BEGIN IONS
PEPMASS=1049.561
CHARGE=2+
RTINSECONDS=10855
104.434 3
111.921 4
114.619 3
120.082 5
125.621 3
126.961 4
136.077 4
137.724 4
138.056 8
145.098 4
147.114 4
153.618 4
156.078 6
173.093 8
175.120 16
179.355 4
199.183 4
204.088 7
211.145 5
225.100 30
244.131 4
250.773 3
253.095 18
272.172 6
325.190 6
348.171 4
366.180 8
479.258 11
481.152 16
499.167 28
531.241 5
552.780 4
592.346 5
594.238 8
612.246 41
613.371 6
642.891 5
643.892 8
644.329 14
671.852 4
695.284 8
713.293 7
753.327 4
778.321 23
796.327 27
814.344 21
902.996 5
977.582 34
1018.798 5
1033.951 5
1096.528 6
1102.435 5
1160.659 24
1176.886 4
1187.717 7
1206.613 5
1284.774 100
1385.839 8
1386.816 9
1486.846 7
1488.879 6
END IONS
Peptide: N[+0.9840]HMDITTPPLPPVAPEVLR (very strong)
Calculated monoisotopic mass: 2097.0929 Da; Protein's organism: Homo sapiens; Residues whose order the peaks leave open: N1-H2, M3-D4, P9-L10, P11-A14, P15-L18
Ion assignments: 175.120 -> y1+, 613.371 -> y5+, 977.582 -> y9+, 1187.717 -> y11+, 1284.774 -> y12+, 642.891 -> y12++, 1385.839 -> y13+, 253.095 -> b2+, 499.167 -> b4+, 612.246 -> b5+, 713.293 -> b6+, 814.344 -> b7+, 481.152 -> b4-H2O+, 594.238 -> b5-H2O+, 695.284 -> b6-H2O+, 796.327 -> b7-H2O+, 225.100 -> a2+, 211.145 -> internal PL

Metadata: The sample was sourced from Homo sapiens. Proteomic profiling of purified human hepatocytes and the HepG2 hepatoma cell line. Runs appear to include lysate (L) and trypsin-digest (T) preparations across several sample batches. The sample: method: Q Exactive, LC-MS/MS. Proteins were cut into peptides with trypsin. Fragmentation | HCD.